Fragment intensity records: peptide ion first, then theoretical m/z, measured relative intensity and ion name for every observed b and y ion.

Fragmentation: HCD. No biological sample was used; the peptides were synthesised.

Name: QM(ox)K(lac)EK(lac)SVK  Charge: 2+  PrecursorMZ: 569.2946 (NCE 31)
147.113; 100 y1 / 246.181; 23 y2 / 276.101; 18 b2 / 303.134; 4 b4(2+) / 333.213; 28 y3
403.192; 4 b5(2+) / 431.748; 7 y6(2+) / 476.217; 4 b3 / 505.265; 23 y7(2+) / 533.329; 43 y4
605.260; 7 b4 / 662.372; 42 y5 / 805.376; 3 b5 / 862.488; 63 y6 / 892.408; 3 b6
991.477; 5 b7 / 1009.523; 8 y7

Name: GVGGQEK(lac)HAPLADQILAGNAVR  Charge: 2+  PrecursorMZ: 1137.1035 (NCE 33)
157.097; 1 b2 / 175.119; 11 y1 / 271.140; 1 b4 / 274.187; 1 y2 / 345.224; 2 y3
399.199; 2 b5 / 459.267; 1 y4 / 516.289; 7 y5 / 528.241; 2 b6 / 587.326; 9 y6
669.380; 1 y13(2+) / 700.410; 9 y7 / 728.357; 6 b7 / 773.428; 3 y15(2+) / 813.494; 3 y8
865.416; 25 b8 / 873.487; 2 y16(2+) / 936.453; 35 b9 / 938.008; 2 y17(2+) / 941.553; 28 y9
1030.548; 1 y19(2+) / 1033.506; 1 b10 / 1056.580; 7 y10 / 1059.059; 3 y20(2+) / 1127.617; 9 y11
1146.590; 2 b11 / 1217.627; 2 b12 / 1240.701; 3 y12 / 1332.654; 3 b13 / 1337.754; 100 y13
1408.791; 41 y14 / 1460.713; 1 b14 / 1545.850; 23 y15 / 1573.797; 1 b15 / 1745.966; 3 y16
1875.008; 2 y17

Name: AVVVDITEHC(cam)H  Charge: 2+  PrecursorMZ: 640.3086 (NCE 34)
156.077; 15 y1 / 171.113; 100 b2 / 270.181; 74 b3 / 316.107; 28 y2 / 453.166; 36 y3
505.722; 17 y8(2+) / 582.209; 18 y4 / 683.257; 49 y5 / 796.341; 30 y6 / 911.368; 94 y7
1010.436; 54 y8 / 1109.504; 22 y9

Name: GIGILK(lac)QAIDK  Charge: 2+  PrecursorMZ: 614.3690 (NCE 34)
147.113; 13 y1 / 171.113; 35 b2 / 228.134; 41 b3 / 262.140; 28 y2 / 341.218; 18 b4
375.224; 12 y3 / 387.721; 1 y6(2+) / 444.263; 14 y7(2+) / 446.261; 25 y4 / 454.302; 2 b5
500.806; 2 y8(2+) / 574.320; 27 y5 / 654.419; 1 b6 / 774.436; 64 y6 / 887.520; 100 y7
1000.604; 9 y8 / 1057.625; 62 y9

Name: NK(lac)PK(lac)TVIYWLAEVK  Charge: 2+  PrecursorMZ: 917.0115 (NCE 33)
147.113; 37 y1 / 246.181; 16 y2 / 315.166; 100 b2 / 412.219; 12 b3 / 446.261; 15 y4
559.345; 17 y5 / 745.424; 15 y6 / 908.488; 20 y7 / 1021.572; 13 y8 / 1221.688; 25 y10
1274.678; 13 b9 / 1518.857; 18 y12

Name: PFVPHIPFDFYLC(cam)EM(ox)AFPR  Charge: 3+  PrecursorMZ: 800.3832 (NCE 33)
175.119; 21 y1 / 245.128; 71 b2 / 272.172; 88 y2 / 289.658; 10 b5(2+) / 319.160; 24 y5(2+)
344.197; 24 b3 / 346.200; 5 b6(2+) / 394.726; 2 b7(2+) / 419.240; 36 y3 / 441.250; 7 b4
468.261; 2 b8(2+) / 490.277; 36 y4 / 525.774; 55 b9(2+) / 578.309; 47 b5 / 599.308; 14 b10(2+)
637.313; 30 y5 / 680.840; 4 b11(2+) / 691.393; 100 b6 / 737.382; 3 b12(2+) / 766.355; 49 y6
788.445; 2 b7 / 935.514; 5 b8 / 1050.541; 41 b9 / 1197.609; 60 b10 / 1360.672; 27 b11
1473.757; 11 b12

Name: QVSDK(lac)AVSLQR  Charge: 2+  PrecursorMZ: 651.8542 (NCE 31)
175.119; 51 y1 / 228.134; 21 b2 / 303.178; 21 y2 / 315.166; 25 b3 / 337.203; 1 y6(2+)
416.262; 6 y3 / 430.193; 14 b4 / 437.261; 12 y7(2+) / 444.227; 7 b8(2+) / 494.775; 4 y8(2+)
503.294; 81 y4 / 538.291; 17 y9(2+) / 602.362; 39 y5 / 630.309; 2 b5 / 673.399; 88 y6
701.346; 5 b6 / 800.415; 4 b7 / 873.515; 15 y7 / 988.542; 15 y8 / 1075.574; 100 y9
1128.589; 5 b10 / 1174.643; 4 y10

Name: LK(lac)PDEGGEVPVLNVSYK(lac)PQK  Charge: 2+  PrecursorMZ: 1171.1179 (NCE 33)
147.113; 3 y1 / 275.171; 2 y2 / 314.207; 23 b2 / 372.224; 55 y3 / 572.340; 23 y4
655.330; 2 b5 / 735.404; 7 y5 / 769.373; 2 b7 / 822.436; 23 y6 / 898.415; 2 b8
921.504; 9 y7 / 997.484; 5 b9 / 1014.518; 4 y18(2+) / 1035.547; 15 y8 / 1148.631; 13 y9
1247.699; 3 y10 / 1344.752; 100 y11 / 1443.821; 11 y12 / 1572.863; 3 y13 / 1629.885; 4 y14
1686.906; 5 y15

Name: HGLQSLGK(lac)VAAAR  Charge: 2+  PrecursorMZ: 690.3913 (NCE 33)
175.119; 50 y1 / 195.088; 70 b2 / 308.172; 35 b3 / 317.193; 7 y3 / 388.230; 14 y4
436.230; 19 b4 / 447.246; 6 b8(2+) / 687.415; 10 y6 / 744.436; 43 y7 / 857.520; 28 y8
893.484; 9 b8 / 944.552; 59 y9 / 1072.611; 64 y10 / 1185.695; 57 y11 / 1242.716; 100 y12

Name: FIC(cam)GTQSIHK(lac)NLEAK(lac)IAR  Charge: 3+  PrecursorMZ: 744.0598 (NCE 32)
175.119; 100 y1 / 246.156; 21 y2 / 261.160; 74 b2 / 280.182; 10 y4(2+) / 315.700; 6 y5(2+)
359.240; 7 y3 / 380.222; 3 y6(2+) / 436.764; 2 y7(2+) / 478.212; 32 b4 / 522.750; 4 b9(2+)
559.356; 13 y4 / 630.393; 44 y5 / 662.373; 41 y10(2+) / 759.436; 58 y6 / 762.431; 9 y12(2+)
826.460; 16 y13(2+) / 872.520; 42 y7 / 876.984; 11 y14(2+) / 905.495; 69 y15(2+) / 993.012; 4 b16(2+)
1186.679; 31 y9 / 1244.609; 2 b10 / 1323.738; 41 y10 / 1436.822; 3 y11

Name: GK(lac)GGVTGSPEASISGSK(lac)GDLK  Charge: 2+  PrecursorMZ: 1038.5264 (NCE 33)
147.113; 16 y1 / 258.145; 41 b2 / 260.197; 16 y2 / 315.166; 19 b3 / 372.188; 17 b4
432.245; 18 y4 / 632.361; 15 y5 / 719.393; 10 y6 / 776.415; 19 y7 / 863.447; 38 y8
1063.563; 19 y10 / 1134.600; 19 y11 / 1360.695; 100 y13 / 1504.749; 38 y15 / 1605.797; 33 y16

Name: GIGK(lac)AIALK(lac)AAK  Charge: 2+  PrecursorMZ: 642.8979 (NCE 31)
147.113; 17 y1 / 171.113; 43 b2 / 218.150; 10 y2 / 228.134; 9 b3 / 289.187; 20 y3
342.208; 1 b7(2+) / 428.250; 12 b4 / 489.303; 17 y4 / 499.287; 12 b5 / 529.334; 6 y9(2+)
557.845; 2 y10(2+) / 602.387; 15 y5 / 673.424; 58 y6 / 683.409; 2 b7 / 786.508; 55 y7
796.493; 1 b8 / 857.545; 100 y8 / 996.609; 1 b9 / 1057.662; 4 y9 / 1114.683; 30 y10

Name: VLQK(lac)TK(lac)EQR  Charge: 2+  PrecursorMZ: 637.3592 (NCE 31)
175.119; 30 y1 / 213.160; 38 b2 / 303.178; 40 y2 / 316.672; 1 y4(2+) / 341.218; 25 b3
367.196; 7 y5(2+) / 432.220; 28 y3 / 467.254; 8 y6(2+) / 531.283; 26 y7(2+) / 541.334; 7 b4
587.825; 15 y8(2+) / 632.336; 38 y4 / 642.382; 1 b5 / 733.384; 100 y5 / 842.498; 1 b6
933.500; 88 y6 / 971.541; 1 b7 / 1061.559; 84 y7 / 1174.643; 5 y8